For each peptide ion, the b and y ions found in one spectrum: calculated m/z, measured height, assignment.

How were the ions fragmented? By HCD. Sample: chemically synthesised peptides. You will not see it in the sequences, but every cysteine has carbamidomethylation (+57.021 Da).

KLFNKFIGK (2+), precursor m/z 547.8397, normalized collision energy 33
1) pk 147.113 0.23 "y1"
2) pk 204.134 0.69 "y2"
3) pk 242.186 0.13 "b2"
4) pk 317.218 0.23 "y3"
5) pk 389.255 0.11 "b3"
6) pk 389.734 0.02 "b6^2"
7) pk 427.250 0.07 "y7^2"
8) pk 446.276 0.05 "b7^2"
9) pk 464.287 0.30 "y4"
10) pk 483.792 0.11 "y8^2"
11) pk 503.298 0.21 "b4"
12) pk 592.382 0.15 "y5"
13) pk 631.393 0.11 "b5"
14) pk 706.425 0.26 "y6"
15) pk 778.461 0.11 "b6"
16) pk 853.493 1.00 "y7"
17) pk 891.545 0.15 "b7"
18) pk 948.567 0.11 "b8"
19) pk 966.577 0.59 "y8"

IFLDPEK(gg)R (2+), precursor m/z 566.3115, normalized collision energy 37
1) pk 175.119 0.07 "y1"
2) pk 261.160 0.24 "b2"
3) pk 322.180 0.09 "y4^2"
4) pk 417.257 0.14 "y2"
5) pk 546.299 0.02 "y3"
6) pk 586.324 0.01 "b5"
7) pk 643.352 1.00 "y4"
8) pk 758.379 0.20 "y5"
9) pk 871.463 0.20 "y6"
10) pk 1018.532 0.07 "y7"

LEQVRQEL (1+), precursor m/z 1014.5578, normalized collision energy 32
1) pk 243.134 0.06 "b2"
2) pk 371.193 0.42 "b3"
3) pk 470.261 0.08 "b4"
4) pk 545.304 0.07 "y4"
5) pk 626.362 0.37 "b5"
6) pk 644.373 0.07 "y5"
7) pk 754.421 0.11 "b6"
8) pk 772.431 0.40 "y6"
9) pk 883.463 0.29 "b7"
10) pk 901.474 1.00 "y7"